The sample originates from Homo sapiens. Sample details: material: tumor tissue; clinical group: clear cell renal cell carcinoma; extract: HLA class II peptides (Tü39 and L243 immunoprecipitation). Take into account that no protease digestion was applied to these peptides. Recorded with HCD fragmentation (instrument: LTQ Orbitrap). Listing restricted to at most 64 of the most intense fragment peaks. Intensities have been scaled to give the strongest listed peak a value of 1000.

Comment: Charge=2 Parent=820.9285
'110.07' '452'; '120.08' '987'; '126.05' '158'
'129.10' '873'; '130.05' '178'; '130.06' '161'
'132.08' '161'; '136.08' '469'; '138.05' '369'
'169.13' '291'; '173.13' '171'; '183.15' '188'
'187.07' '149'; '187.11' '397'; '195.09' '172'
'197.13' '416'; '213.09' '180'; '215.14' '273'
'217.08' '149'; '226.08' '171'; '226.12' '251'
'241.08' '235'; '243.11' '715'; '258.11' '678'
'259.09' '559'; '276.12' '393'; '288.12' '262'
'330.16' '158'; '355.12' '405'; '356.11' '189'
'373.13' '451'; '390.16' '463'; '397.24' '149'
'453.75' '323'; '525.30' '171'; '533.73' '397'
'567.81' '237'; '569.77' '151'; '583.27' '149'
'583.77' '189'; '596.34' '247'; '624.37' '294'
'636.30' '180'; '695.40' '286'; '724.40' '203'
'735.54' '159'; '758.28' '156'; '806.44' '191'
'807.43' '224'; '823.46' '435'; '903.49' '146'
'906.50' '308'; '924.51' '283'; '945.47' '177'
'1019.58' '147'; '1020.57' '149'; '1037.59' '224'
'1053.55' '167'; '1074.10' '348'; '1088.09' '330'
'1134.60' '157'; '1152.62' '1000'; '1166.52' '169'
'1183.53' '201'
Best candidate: VPVTLNAQTIDVNQE 99%
Precursor mass error: +0.4 ppm | Backbone bonds with an ion: 10 of 14 | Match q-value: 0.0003 | Organism: Homo sapiens | Measured neutral mass: 1639.842 Da
Peak labels: 276.12 y2 +QE, 390.16 y3 +N, 197.13 b2 +VP, 397.24 b4 +VT, 624.37 b6 +LN, 695.40 b7 +A, 823.46 b8 +Q, 924.51 b9 +T, 1037.59 b10 +I, 1152.62 b11 +D, 130.05 y1-H2O, 258.11 y2-H2O, 259.09 y2-NH3, 373.13 y3-NH3, 806.44 b8-NH3, 906.50 b9-H2O, 1019.58 b10-H2O, 1020.57 b10-NH3, 169.13 a2, 330.16 internal TID, 525.30 internal PVTLN, 596.34 internal PVTLNA